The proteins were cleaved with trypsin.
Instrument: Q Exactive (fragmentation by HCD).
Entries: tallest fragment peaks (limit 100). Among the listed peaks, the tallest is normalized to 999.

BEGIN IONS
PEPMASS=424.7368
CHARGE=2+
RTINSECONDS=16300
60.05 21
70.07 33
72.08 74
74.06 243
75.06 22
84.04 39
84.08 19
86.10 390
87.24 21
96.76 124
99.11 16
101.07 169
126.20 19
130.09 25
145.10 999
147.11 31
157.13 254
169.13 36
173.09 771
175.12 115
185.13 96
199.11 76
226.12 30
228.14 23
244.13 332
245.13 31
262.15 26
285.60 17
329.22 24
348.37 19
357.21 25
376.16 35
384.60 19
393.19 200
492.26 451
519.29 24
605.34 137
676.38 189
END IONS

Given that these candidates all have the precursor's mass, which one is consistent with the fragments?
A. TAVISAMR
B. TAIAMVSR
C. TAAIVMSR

The answer is C, TAAIVMSR. Compare the matched b and y ions: 3 for A, 6 for B and 9 for C.

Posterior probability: 0.99
Labelled peaks:
y1	175.12
y2	262.15
y3	393.19
y4	492.26
y5	605.34
y6	676.38
b2	173.09
b3	244.13
b4	357.21
y2-NH3	245.13
y3-NH3	376.16
b3-H2O	226.12
a1	74.06
a2	145.10
a4	329.22
AI-CO internal	157.13
AI internal	185.13
imm S	60.05
imm V	72.08
imm L/I	86.10